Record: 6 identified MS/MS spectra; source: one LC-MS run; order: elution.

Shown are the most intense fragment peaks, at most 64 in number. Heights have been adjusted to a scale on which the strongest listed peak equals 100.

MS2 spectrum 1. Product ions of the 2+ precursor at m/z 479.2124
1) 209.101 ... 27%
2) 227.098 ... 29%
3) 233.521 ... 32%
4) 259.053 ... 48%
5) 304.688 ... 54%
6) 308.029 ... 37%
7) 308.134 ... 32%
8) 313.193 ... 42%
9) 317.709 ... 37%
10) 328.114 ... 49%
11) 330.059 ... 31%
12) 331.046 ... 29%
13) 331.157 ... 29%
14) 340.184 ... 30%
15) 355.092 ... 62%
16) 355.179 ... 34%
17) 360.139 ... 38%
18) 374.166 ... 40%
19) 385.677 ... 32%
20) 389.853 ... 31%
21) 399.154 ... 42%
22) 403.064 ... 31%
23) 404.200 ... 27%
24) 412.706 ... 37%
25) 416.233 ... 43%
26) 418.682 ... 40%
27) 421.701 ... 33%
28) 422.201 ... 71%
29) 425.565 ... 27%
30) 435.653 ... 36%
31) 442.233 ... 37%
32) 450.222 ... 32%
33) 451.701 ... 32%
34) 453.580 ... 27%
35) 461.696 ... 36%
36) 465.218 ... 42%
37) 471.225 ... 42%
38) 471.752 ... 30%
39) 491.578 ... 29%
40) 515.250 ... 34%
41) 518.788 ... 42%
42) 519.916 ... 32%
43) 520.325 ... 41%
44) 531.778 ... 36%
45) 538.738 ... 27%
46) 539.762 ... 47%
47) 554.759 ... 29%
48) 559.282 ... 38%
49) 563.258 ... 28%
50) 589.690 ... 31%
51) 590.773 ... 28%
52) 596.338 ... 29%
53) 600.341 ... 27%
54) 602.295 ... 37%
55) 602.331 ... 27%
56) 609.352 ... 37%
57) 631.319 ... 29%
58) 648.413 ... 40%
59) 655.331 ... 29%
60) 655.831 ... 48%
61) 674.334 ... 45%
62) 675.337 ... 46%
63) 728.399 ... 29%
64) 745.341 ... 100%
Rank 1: DPDAAKPED
Certainty: 0.90
Lower-ranked matches: n/a
Theoretical neutral mass: 956.4087 Da
Species: Mus musculus
Identified fragments: {"y7": 745.341, "b3": 328.114, "b4": 399.154, "y3": 360.139, "y5": 559.282, "y8^2+": 421.701}

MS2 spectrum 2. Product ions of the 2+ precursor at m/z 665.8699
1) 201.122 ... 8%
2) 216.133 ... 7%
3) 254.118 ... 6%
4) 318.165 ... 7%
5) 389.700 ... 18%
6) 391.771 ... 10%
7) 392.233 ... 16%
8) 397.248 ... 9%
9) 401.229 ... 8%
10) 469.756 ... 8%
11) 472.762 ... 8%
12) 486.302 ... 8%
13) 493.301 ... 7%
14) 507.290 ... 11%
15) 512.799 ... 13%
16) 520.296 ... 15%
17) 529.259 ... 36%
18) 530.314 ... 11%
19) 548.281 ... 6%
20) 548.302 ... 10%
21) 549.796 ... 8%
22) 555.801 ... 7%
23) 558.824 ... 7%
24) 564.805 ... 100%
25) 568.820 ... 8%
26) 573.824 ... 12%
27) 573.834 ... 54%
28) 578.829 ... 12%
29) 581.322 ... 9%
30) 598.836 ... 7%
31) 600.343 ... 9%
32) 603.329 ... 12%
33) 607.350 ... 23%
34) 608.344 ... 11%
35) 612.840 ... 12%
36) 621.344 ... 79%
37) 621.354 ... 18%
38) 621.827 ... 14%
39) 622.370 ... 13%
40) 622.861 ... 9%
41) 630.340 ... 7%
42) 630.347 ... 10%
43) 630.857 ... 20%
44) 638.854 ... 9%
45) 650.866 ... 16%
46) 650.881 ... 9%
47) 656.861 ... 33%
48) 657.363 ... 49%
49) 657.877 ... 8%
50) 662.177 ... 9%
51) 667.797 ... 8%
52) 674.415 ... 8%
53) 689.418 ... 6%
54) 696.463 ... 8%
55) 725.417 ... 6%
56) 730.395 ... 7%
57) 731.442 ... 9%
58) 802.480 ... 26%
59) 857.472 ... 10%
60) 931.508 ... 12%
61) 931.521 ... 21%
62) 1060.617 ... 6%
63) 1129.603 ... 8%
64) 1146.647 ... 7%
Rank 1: SPSKEKRSLDLA
Certainty: 0.99
Lower-ranked matches: n/a
Theoretical neutral mass: 1329.7252 Da
Species: Mus musculus
Identified fragments: {"b10^2+": 564.805, "b11^2+": 621.344, "b6": 657.363, "b5": 529.259, "precursor-H2O^2+": 656.861, "y7": 802.480, "y8": 931.521, "y10^2+": 573.824, "b11-NH3^2+": 612.840, "b9^2+": 507.290, "y9^2+": 530.314, "y10-NH3": 1129.603, "int. SL": 201.122, "y3": 318.165, "int. SK": 216.133, "b10-H2O^2+": 555.801, "y10": 1146.647, "b3-H2O": 254.118}

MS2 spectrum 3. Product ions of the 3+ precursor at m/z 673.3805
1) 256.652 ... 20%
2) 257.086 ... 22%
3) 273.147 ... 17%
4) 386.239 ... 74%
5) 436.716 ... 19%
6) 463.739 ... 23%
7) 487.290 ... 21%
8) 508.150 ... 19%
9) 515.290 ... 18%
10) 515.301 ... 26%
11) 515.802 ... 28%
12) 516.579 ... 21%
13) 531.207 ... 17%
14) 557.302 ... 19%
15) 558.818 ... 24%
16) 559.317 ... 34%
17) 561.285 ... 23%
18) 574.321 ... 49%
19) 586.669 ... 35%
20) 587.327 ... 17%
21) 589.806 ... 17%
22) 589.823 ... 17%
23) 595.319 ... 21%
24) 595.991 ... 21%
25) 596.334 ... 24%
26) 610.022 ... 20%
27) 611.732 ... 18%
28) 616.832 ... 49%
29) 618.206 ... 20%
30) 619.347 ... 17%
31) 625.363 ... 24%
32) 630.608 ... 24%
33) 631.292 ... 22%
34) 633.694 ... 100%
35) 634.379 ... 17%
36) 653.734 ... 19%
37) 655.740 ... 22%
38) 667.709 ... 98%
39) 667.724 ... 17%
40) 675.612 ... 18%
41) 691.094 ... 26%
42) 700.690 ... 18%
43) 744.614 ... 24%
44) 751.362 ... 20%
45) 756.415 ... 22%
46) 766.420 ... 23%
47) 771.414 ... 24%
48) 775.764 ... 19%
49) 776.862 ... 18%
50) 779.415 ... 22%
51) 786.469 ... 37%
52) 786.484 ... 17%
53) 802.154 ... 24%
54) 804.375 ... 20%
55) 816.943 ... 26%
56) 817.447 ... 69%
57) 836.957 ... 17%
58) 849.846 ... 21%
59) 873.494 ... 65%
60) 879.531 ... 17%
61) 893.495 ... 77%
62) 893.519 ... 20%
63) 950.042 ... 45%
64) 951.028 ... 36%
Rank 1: SGKITSIVKDSSAARNGLLT
Certainty: 0.99
Lower-ranked matches: n/a
Theoretical neutral mass: 2017.1168 Da
Species: Mus musculus
Identified fragments: {"precursor-NH3^3+": 667.709, "b18^2+": 893.495, "b4": 386.239, "y17^2+": 873.494, "y12^2+": 616.832, "b6": 574.321, "b19^2+": 950.042, "b8": 786.469, "b10^2+ iso1": 515.802, "y16^2+": 816.943, "b10^2+": 515.301, "y18^3+": 625.363, "b11^2+": 558.818, "y15^2+": 766.420, "b5": 487.290, "b6-NH3": 557.302, "b17^2+": 836.957}

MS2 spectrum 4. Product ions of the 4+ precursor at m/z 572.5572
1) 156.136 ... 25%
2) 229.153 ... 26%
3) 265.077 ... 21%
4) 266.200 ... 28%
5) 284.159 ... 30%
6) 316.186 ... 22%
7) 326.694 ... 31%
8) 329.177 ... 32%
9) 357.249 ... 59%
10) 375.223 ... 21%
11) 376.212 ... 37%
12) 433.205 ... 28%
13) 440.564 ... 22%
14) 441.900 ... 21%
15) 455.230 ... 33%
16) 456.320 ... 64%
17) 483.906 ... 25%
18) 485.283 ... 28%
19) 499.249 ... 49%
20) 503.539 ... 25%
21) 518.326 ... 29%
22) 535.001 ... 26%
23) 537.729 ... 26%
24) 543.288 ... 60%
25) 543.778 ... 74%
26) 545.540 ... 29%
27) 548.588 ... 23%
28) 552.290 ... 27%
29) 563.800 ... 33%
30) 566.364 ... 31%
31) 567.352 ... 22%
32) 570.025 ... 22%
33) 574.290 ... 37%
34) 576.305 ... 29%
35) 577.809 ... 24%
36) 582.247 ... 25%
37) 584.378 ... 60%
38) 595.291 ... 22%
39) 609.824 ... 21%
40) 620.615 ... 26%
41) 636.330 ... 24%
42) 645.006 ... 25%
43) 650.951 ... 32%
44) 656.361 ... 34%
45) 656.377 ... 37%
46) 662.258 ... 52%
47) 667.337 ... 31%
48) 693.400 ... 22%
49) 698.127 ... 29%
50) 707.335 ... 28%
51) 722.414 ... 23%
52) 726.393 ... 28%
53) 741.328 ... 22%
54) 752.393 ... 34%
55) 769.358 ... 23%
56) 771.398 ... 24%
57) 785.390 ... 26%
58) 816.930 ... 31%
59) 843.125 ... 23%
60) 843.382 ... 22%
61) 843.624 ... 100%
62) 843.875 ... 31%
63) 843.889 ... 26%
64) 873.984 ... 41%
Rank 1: ANTKQIDFWKPDSATQVKPL
Certainty: 0.90
Lower-ranked matches: n/a
Theoretical neutral mass: 2286.2008 Da
Species: Mus musculus
Identified fragments: {"b9-H2O^2+": 543.778, "y4": 456.320, "y5": 584.378, "b5": 543.288, "y3": 357.249, "b6": 656.377, "y2": 229.153, "b7": 771.398, "y5-NH3": 567.352}

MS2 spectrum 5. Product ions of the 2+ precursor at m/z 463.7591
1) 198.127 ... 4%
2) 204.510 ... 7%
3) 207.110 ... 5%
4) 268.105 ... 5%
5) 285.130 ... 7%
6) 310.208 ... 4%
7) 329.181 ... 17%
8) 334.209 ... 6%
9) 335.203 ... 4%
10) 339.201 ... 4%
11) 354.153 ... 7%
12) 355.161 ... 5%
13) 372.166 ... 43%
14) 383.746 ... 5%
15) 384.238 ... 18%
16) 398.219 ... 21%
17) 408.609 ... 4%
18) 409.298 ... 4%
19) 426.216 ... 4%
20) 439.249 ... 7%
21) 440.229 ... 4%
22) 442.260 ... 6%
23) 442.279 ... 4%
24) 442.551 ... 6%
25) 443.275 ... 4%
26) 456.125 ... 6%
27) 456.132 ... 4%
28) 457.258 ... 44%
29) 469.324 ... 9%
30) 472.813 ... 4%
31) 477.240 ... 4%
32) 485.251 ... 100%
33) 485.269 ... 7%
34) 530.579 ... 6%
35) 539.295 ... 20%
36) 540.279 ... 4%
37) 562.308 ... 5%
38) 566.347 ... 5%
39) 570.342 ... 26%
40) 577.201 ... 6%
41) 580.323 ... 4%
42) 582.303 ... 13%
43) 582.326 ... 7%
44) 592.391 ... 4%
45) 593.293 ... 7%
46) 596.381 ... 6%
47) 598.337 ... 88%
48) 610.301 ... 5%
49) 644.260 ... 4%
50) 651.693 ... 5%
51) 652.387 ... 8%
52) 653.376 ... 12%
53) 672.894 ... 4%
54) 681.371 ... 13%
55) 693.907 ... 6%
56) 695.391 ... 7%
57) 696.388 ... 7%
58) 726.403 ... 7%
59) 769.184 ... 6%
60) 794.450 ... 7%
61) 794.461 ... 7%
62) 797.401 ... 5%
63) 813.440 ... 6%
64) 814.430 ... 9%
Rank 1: ISFHLPVN
Certainty: 0.99
Lower-ranked matches: n/a
Theoretical neutral mass: 925.5022 Da
Identified fragments: {"b4": 485.251, "b5": 598.337, "a4": 457.258, "int. SFH": 372.166, "a5": 570.342, "int. FHL": 398.219, "y3": 329.181, "b7": 794.461, "y6": 726.403, "b6": 695.391, "y7": 813.440, "y4": 442.260, "y5-NH3": 562.308, "b5-H2O": 580.323}

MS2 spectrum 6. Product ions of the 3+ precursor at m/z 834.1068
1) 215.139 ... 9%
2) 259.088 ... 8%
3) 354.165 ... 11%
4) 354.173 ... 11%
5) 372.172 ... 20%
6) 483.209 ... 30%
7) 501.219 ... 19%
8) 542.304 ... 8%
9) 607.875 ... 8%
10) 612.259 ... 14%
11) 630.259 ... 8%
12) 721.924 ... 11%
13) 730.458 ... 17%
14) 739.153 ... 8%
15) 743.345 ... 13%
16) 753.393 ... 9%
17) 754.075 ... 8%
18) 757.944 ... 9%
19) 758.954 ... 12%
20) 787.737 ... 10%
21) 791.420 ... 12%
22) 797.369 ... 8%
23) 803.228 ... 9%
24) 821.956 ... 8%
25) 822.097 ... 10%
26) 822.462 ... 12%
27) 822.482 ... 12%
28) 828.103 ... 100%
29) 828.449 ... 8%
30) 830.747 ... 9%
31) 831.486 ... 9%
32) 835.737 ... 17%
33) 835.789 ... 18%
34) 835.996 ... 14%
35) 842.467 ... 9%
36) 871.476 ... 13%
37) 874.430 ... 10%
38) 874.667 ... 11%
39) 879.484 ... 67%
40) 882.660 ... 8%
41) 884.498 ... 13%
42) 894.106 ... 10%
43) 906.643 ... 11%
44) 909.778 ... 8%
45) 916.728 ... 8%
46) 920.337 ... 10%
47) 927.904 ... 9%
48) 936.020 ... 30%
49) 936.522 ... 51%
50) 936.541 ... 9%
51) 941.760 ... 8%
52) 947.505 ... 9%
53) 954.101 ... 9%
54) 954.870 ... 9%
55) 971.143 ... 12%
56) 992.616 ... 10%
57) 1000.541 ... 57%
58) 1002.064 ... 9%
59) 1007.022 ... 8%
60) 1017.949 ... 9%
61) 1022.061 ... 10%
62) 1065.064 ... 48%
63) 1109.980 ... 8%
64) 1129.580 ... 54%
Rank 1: ELEEELDEAVERSLQSILRKN
Certainty: 0.90
Lower-ranked matches: n/a
Theoretical neutral mass: 2499.2817 Da
Species: Mus musculus
Identified fragments: {"precursor-H2O^3+": 828.103, "y15^2+": 879.484, "y17^2+": 1000.541, "y19^2+": 1129.580, "y16^2+ iso1": 936.522, "y18^2+": 1065.064, "y16^2+": 936.020, "b4-H2O": 483.209, "b3": 372.172, "b4": 501.219, "y6": 730.458, "b5-H2O": 612.259, "b6": 743.345, "y14^2+ iso1": 822.462, "y12^2+": 721.924, "b3-H2O": 354.165, "y19^3+": 753.393, "a2": 215.139, "y14^2+": 821.956, "y10^2+": 607.875, "b5": 630.259}

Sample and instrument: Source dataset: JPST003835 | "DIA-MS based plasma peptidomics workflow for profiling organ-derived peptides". This sample is of Mus musculus origin. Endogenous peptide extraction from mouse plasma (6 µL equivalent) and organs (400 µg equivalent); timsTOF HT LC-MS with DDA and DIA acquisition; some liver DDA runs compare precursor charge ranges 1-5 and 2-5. Data were acquired on peptides that had not been treated with a protease. MS used: timsTOF HT.